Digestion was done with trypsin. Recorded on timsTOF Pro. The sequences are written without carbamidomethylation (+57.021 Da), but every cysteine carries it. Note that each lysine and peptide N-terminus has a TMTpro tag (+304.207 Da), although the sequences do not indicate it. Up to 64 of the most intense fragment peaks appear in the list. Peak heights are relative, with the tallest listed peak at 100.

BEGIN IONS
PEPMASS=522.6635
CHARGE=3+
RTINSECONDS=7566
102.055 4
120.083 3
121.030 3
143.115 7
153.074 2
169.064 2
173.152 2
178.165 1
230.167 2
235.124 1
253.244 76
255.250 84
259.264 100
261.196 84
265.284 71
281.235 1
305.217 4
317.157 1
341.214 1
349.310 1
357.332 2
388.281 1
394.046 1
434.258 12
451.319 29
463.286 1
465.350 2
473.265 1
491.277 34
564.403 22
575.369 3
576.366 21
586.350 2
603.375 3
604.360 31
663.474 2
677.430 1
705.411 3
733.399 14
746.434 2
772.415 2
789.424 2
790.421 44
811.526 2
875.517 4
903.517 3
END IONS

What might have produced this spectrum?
{"EGLEGLVLK": "very strong"}

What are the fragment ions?
451.32,y(1)
564.40,y(2)
663.47,y(3)
434.26,b(1)
491.28,b(2)
604.36,b(3)
733.40,b(4)
790.42,b(5)
903.52,b(6)
473.27,b(2)-H2O
586.35,b(3)-H2O
772.42,b(5)-H2O
463.29,a(2)
576.37,a(3)
705.41,a(4)
875.52,a(6)
102.06,immonium E

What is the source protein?
DNA ligase (Lig3, G3GTU1), residues 653 to 661.

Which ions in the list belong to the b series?
b1, b2, b3, b4, b5 and b6.